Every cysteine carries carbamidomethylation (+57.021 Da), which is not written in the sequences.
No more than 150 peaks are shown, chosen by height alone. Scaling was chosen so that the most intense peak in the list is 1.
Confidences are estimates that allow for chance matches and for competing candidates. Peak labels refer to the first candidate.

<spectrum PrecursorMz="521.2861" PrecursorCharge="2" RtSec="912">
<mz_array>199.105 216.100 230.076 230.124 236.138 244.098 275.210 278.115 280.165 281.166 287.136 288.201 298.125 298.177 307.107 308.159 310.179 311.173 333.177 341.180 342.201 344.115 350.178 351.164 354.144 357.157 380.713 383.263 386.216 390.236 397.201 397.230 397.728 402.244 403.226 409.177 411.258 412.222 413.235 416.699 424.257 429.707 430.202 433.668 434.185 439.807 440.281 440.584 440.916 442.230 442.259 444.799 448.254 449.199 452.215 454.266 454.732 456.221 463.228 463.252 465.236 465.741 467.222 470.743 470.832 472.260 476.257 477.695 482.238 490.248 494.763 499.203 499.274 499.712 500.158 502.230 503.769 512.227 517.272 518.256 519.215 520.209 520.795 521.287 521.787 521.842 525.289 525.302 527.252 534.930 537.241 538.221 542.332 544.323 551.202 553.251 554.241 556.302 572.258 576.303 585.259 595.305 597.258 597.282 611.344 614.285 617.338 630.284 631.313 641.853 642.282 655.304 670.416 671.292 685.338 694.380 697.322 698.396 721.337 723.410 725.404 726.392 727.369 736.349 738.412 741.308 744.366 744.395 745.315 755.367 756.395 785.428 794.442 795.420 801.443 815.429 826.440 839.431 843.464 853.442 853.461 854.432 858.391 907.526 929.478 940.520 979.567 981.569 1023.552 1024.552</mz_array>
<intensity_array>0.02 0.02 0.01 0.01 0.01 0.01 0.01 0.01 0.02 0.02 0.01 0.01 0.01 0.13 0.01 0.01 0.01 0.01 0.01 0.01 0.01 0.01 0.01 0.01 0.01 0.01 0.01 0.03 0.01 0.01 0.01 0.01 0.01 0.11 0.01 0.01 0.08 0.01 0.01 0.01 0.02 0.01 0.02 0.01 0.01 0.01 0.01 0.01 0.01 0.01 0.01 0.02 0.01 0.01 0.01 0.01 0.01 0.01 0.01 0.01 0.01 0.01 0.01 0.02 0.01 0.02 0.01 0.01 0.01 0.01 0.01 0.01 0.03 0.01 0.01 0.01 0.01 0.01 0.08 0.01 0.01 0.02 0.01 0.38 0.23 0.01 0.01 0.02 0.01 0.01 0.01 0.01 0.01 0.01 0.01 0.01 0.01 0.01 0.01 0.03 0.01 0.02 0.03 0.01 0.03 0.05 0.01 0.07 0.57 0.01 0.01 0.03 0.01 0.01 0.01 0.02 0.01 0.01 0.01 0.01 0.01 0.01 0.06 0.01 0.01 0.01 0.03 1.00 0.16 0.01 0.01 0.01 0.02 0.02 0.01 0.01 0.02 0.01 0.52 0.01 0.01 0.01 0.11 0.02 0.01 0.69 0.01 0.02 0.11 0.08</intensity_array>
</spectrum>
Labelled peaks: b2 at 199.11; int ND at 230.08; b3-H2O at 280.17; y2 at 288.20; b3 at 298.18; a4 at 383.26; y3 at 402.24; b4 at 411.26; y7-H2O++ at 413.24; int VLND at 442.23; y4 at 517.27; prec++ at 521.29; prec++ M+1 at 521.79; b5 at 525.30; y5-NH3 at 614.29; y5 at 631.31; y6-H2O at 726.39; y6-NH3 at 727.37; b7-H2O at 736.35; y6 at 744.40; y7-NH3 at 826.44; y7 at 843.46; y8 at 940.52
Proposed sequence: TPVLNDNLR
How sure: confident, 99%
Runners-up: nothing close
Theoretical neutral mass: 1040.5615 Da | Protein match: YlbF family regulator (Amuc_1588, B2ULM1) | Protein positions: 3-11 | Protein's organism: Akkermansia muciniphila

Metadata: Sampled organism(s): Akkermansia muciniphila ATCC BAA-835. Sample details: strain: ATCC BAA-835; treatment: monoculture; medium: BHI base medium; material: cell pellet; time: 24 h. Proteolysis: trypsin. Recorded on timsTOF Pro.